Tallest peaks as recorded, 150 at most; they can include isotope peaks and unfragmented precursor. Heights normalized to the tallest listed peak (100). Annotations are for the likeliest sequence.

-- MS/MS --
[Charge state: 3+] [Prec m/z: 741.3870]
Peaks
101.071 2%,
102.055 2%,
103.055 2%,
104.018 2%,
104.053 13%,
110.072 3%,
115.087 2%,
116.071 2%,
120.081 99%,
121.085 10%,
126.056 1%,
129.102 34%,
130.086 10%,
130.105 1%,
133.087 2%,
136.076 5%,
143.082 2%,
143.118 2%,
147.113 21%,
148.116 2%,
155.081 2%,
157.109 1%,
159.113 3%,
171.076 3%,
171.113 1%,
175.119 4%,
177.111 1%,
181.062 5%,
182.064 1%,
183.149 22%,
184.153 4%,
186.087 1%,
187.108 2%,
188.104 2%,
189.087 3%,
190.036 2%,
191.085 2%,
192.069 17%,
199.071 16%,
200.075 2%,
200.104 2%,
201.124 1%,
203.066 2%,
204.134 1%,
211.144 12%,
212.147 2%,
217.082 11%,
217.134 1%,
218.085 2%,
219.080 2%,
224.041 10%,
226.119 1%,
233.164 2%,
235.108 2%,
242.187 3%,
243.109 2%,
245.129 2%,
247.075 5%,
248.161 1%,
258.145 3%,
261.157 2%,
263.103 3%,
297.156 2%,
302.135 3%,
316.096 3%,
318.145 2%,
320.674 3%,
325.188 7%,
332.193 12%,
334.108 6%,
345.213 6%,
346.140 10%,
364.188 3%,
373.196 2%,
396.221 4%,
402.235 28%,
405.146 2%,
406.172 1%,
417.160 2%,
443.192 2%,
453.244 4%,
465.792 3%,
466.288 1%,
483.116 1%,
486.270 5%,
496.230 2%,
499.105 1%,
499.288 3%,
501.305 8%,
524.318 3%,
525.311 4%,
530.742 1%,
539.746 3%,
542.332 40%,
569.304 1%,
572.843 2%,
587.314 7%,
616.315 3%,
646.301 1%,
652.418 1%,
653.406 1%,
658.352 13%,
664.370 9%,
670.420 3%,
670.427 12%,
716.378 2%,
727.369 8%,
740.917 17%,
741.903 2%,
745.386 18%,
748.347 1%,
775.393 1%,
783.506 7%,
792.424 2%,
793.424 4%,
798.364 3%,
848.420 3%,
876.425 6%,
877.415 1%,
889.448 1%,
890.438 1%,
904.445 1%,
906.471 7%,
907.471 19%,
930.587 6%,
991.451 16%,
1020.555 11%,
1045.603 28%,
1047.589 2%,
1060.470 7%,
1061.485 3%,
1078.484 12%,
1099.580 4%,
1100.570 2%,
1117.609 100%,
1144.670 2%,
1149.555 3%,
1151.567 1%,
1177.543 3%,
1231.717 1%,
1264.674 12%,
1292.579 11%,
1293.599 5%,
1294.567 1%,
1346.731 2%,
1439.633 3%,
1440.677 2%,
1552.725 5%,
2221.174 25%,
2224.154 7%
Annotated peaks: y1 +K = 147.113, y3 +GQ = 332.193, y5 +PI = 542.332, y6 +K = 670.427, y7 +L = 783.506, y8²⁺ +F = 465.792, y9 +D = 1045.603, y10 +V = 1144.670, y10²⁺ = 572.843, y12 +DS = 1346.731, b4 = 486.270, b5 +T = 587.314, b6 +A = 658.352, b7 +S = 745.386, b7²⁺ = 373.196, b8 +M = 876.425, b9 +D = 991.451, b9²⁺ = 496.230, b10 +S = 1078.484, b10²⁺ = 539.746, b11 +V = 1177.543, b12 +D = 1292.579, b14 +FL = 1552.725, b16²⁺ +KP = 889.448, y1-H2O = 129.102, y1-NH3 = 130.086, y2-NH3 = 258.145, b5-H2O = 569.304, b6-H2O²⁺ = 320.674, b7-H2O = 727.369, b7-H2O²⁺ = 364.188, b10-H2O = 1060.470, b10-H2O²⁺ = 530.742, a11 = 1149.555, internal IG-CO = 143.118, internal SV-CO = 159.113, internal IG = 171.113, internal PI-CO = 183.149, internal GQ = 186.087, internal SV = 187.108, internal SM-CO = 191.085, internal TV = 201.124, internal DS = 203.066, internal PI = 211.144, internal SM = 219.080, internal DF-CO = 235.108, internal LK = 242.187, internal MD = 247.075, internal DF = 263.103, internal DSV = 302.135, internal SMD-H2O = 316.096, internal SMD = 334.108, internal PIGQ = 396.221, internal ASMD = 405.146, internal DSVD = 417.160, imm. Q = 101.071, imm. E = 102.055, imm. M = 104.053, imm. F = 120.081, imm. F isotope = 121.085, y1-H2O isotope = 130.105, y1 isotope = 148.116, internal PI-CO isotope = 184.153, internal PI isotope = 212.147
Hits:
#1 RETVTASMDSVDFLKPIGQK: high
Modifications: none
Molecular formula: C96H160N26O32S
Explained intensity: 53%
Protein: Uncharacterized acyl-CoA thioester hydrolase YkhA (ykhA, P49851)
Taxon: Bacillus subtilis

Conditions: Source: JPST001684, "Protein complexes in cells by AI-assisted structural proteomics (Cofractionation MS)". The origin of the sample is Bacillus subtilis subsp. subtilis str. 168. Recorded for this sample: strain: 168. Proteins were digested with trypsin. Acquisition was done on Q Exactive.